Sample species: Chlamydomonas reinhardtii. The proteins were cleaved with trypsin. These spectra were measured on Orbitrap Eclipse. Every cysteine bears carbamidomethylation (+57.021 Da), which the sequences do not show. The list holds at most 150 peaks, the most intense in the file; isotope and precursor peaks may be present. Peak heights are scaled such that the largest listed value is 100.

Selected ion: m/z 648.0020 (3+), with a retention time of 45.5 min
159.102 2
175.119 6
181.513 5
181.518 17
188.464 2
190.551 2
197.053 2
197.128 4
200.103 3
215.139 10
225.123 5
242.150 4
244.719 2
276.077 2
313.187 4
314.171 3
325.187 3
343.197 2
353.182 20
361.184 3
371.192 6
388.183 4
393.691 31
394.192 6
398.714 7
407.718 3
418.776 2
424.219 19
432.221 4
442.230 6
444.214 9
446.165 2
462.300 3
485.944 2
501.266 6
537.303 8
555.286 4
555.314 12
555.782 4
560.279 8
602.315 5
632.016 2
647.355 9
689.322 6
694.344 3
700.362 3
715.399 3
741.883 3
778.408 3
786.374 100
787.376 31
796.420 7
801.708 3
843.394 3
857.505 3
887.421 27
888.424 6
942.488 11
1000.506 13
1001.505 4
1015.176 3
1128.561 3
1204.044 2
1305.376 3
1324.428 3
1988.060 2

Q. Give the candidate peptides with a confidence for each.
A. ELQALSTAQLTPEQAADR - confident, 99%

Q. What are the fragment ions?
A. 786.37 (y7), 393.69 (y7++), 787.38 (y7 iso1), 887.42 (y8), 353.18 (b3-H2O), 424.22 (b4-H2O), 1000.51 (y9), 555.31 (b5), 942.49 (b9), 215.14 (a2), 444.21 (y8++), 560.28 (y5), 537.30 (b5-H2O), 796.42 (b8-H2O), 371.19 (b3), 442.23 (b4), 394.19 (y7++ iso1), 888.42 (y8 iso1), 689.32 (y6), 175.12 (y1), 225.12 (b2-H2O), 1001.51 (y9 iso1), 388.18 (STAQ internal), 432.22 (y4), 242.15 (LQ internal), 555.78 (y10-H2O++), 313.19 (LQA internal), 1128.56 (y10), 200.10 (QA internal), 741.88 (y14-H2O++), 361.18 (y3), 694.34 (y13++), 343.20 (a3)